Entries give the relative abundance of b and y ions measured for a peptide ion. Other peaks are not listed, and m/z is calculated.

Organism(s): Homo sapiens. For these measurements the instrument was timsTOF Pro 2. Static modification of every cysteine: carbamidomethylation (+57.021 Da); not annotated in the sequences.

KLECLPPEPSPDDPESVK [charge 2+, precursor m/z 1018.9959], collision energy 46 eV
<pre>
	pico 1393.648 intens. 537 y13
	pico 1070.500 intens. 579 y10
	pico 967.492 intens. 705 b8
	pico 886.415 intens. 631 y8
	pico 789.362 intens. 1000 y7
	pico 674.336 intens. 863 y6
	pico 644.344 intens. 979 b5
	pico 559.309 intens. 842 y5
	pico 531.260 intens. 653 b4
</pre>

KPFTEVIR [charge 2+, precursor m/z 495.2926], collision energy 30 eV
<pre>
	pico 861.483 intens. 1000 y7
	pico 764.430 intens. 864 y6
	pico 617.362 intens. 659 y5
	pico 603.314 intens. 262 b5
	pico 516.314 intens. 540 y4
	pico 373.223 intens. 350 b3
	pico 288.203 intens. 397 y2
</pre>

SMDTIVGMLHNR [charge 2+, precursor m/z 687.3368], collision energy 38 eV
<pre>
	pico 1155.594 intens. 559 y10
	pico 939.519 intens. 633 y8
	pico 826.435 intens. 1000 y7
	pico 727.367 intens. 603 y6
	pico 670.345 intens. 360 y5
	pico 435.154 intens. 615 b4
	pico 426.221 intens. 820 y3
	pico 334.107 intens. 751 b3
</pre>

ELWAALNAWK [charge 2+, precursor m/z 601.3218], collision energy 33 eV
<pre>
	pico 959.510 intens. 723 y8
	pico 869.452 intens. 235 b8
	pico 773.430 intens. 1000 y7
	pico 702.393 intens. 377 y6
	pico 684.372 intens. 445 b6
	pico 631.356 intens. 790 y5
	pico 518.272 intens. 573 y4
	pico 429.213 intens. 701 b3
	pico 404.229 intens. 345 y3
	pico 333.192 intens. 922 y2
	pico 243.134 intens. 363 b2
</pre>

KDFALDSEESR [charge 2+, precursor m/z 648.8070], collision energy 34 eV
<pre>
	pico 1168.512 intens. 227 y10
	pico 1053.485 intens. 349 y9
	pico 906.420 intens. 310 b8
	pico 906.416 intens. 416 y8
	pico 835.379 intens. 584 y7
	pico 777.378 intens. 529 b7
	pico 722.295 intens. 553 y6
	pico 690.346 intens. 467 b6
	pico 607.268 intens. 1000 y5
	pico 575.319 intens. 337 b5
	pico 520.236 intens. 259 y4
	pico 391.198 intens. 204 b3
	pico 391.194 intens. 357 y3
	pico 244.129 intens. 592 b2
</pre>

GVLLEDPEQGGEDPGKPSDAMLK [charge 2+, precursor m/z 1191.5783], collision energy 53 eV
<pre>
	pico 1401.668 intens. 395 y14
	pico 1339.601 intens. 496 b13
	pico 1043.555 intens. 445 y10
	pico 853.430 intens. 1000 b8
	pico 761.386 intens. 765 y7
	pico 664.333 intens. 941 y6
	pico 627.335 intens. 756 b6
	pico 462.274 intens. 529 y4
</pre>